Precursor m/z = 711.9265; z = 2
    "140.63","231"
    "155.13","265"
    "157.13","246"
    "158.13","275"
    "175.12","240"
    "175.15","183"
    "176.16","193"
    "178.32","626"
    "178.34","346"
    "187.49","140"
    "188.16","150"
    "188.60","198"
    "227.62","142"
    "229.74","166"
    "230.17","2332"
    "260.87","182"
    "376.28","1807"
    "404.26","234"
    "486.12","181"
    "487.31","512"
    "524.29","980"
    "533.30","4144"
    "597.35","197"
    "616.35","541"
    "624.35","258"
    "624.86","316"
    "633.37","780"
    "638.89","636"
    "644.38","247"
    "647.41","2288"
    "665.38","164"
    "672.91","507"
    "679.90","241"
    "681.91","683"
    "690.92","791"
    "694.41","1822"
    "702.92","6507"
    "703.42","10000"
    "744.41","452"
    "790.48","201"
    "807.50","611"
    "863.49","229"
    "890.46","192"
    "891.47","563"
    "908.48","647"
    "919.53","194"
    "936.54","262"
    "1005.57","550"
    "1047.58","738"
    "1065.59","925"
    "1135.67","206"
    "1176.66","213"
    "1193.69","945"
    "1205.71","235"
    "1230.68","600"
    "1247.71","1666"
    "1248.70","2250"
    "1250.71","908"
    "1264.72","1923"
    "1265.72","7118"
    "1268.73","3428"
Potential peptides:
- EK[TMT6plex]EQFRK[TMT6plex] [0.98]
Molecular formula: C58[13C]8H109N15[15N]2O17; Explained intensity: 45%; Bond coverage: 6 of 6; Protein match: Heterogeneous nuclear ribonucleoproteins A2/B1 (HNRNPA2B1, P22626); Protein's organism: Homo sapiens
Explained peaks: 230.17 -> tag ion, 376.28 -> y1, 404.26 -> y4++, 487.31 -> b2, 524.29 -> b6++, 616.35 -> b3, 638.89 -> y6-NH3++, 647.41 -> y6++, 702.92 -> precursor-H2O++, 703.42 -> precursor-NH3++, 744.41 -> b4, 790.48 -> y4-NH3, 807.50 -> y4, 863.49 -> a5, 891.47 -> b5, 936.54 -> y5, 1047.58 -> b6

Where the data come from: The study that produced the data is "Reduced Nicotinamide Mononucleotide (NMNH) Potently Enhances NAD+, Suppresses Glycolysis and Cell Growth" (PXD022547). Material from Homo sapiens was analysed. Digestion of the proteins employed trypsin. The fragmentation method was HCD, and the measurements were made on Orbitrap Fusion Lumos.